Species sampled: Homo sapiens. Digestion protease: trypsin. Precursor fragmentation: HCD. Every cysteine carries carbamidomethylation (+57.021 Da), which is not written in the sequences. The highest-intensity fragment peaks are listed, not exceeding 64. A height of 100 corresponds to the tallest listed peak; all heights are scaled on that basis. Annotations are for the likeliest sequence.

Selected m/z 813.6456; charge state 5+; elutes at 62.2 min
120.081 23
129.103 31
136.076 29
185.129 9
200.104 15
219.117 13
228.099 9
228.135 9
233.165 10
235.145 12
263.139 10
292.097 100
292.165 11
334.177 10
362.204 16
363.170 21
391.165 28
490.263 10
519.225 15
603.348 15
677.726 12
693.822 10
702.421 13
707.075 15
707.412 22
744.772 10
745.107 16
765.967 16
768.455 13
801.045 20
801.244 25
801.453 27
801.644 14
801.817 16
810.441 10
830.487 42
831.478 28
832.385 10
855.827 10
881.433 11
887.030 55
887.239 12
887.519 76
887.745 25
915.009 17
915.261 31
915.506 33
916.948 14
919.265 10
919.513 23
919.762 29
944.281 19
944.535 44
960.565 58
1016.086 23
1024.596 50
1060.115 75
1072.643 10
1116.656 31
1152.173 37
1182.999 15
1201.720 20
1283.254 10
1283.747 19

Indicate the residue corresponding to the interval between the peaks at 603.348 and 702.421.
A gap of 99.073 fits valine (V), residue mass 99.068.

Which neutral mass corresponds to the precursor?
That works out to 4063.192 Da: (m/z − 1.00728) × 5.

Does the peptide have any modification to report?
Yes: oxidation on M3.

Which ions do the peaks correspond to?
y3 at 362.204; y4 at 490.263; y5 at 603.348; y6 at 702.421; y8 at 944.535; y9 at 1072.643; y13 2+ at 765.967; y14 2+ at 830.487; y15 2+ at 887.030; y16 2+ at 960.565; y17 2+ at 1024.596; y18 2+ at 1060.115; y18 3+ at 707.075; y19 2+ at 1116.656; y19 3+ at 744.772; y20 2+ at 1152.173; y20 3+ at 768.455; y21 2+ at 1201.720; y22 2+ at 1283.254; y22 3+ at 855.827; b3 at 292.097; b4 at 391.165; b5 at 519.225; b12 2+ at 693.822; b15 2+ at 881.433; b16 2+ at 916.948; y1-H2O at 129.103; y17-NH3 2+ at 1016.086; b3-CH4SO at 228.099; a4 at 363.170; internal AI at 185.129; internal AQ at 200.104; internal VQ at 228.135; internal YV-CO at 235.145; internal YV at 263.139; internal YK at 292.165; internal YVA at 334.177; immonium F at 120.081; immonium Y at 136.076; y18 3+ isotope at 707.412; y19 3+ isotope at 745.107; y22 2+ isotope at 1283.747

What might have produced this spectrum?
SGM(+15.99)VQTEAQYKFIYVAIAQFIETTKKKLEVLQSQK
Chance of being right: 0.99
Alternatives: none